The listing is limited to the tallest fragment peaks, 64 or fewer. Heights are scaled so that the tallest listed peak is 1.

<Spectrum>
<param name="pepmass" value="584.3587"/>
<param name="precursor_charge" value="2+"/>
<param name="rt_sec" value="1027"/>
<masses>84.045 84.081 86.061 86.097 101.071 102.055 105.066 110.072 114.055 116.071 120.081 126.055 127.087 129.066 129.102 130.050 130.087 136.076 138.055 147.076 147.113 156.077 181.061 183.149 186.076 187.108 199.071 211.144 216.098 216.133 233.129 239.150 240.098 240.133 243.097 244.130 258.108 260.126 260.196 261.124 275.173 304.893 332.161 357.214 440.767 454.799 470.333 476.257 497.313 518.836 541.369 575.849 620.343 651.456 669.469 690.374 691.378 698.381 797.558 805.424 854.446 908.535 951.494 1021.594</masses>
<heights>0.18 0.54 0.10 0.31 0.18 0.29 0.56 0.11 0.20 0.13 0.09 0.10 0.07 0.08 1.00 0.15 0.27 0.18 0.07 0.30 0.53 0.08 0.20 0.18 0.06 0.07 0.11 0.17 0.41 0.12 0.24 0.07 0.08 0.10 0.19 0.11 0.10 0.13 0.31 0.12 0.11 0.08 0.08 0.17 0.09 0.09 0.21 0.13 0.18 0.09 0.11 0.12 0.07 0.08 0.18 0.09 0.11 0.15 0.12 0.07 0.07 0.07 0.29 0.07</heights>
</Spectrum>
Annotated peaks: {"147.11": "y1+ +K", "260.20": "y2+ +L", "470.33": "y4+ +PL", "541.37": "y5+ +A", "669.47": "y6+ +K", "797.56": "y7+ +K", "114.06": "b1+ +[Acetyl]-A", "243.10": "b2+ +E", "698.38": "b6+", "1021.59": "b9+ +PLL", "129.10": "y1-H2O+", "130.09": "y1-NH3+", "454.80": "y8-NH3++", "86.06": "a1+", "575.85": "prec-NH3++", "84.05": "imm E-H2O", "84.08": "imm K-NH3", "86.10": "imm L/I", "101.07": "imm Q", "102.06": "imm E"}
Shortlist:
1. [Acetyl]-AEQKKAPLLK - almost certain
Chemical formula: C53H94N14O15; Monoisotopic mass: 1166.7023 Da; Precursor error: +0.5 ppm; Bonds covered: 8 of 9; Taxon: Hermetia illucens; Measured neutral mass: 1166.703 Da; Order not fixed by the main ion series: P7-L8

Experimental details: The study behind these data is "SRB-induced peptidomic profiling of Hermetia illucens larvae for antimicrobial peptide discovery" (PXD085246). Taxonomy: Hermetia illucens. Experimental condition: material: whole larvae; time: fifth-instar larvae, 24 h after challenge; treatment: untreated control; extract: 8 M urea lysate, ultrafiltration filtrate (peptides). Take into account that no protease digestion was applied to these peptides. Fragment spectra were generated by HCD and measured on Q Exactive HF-X.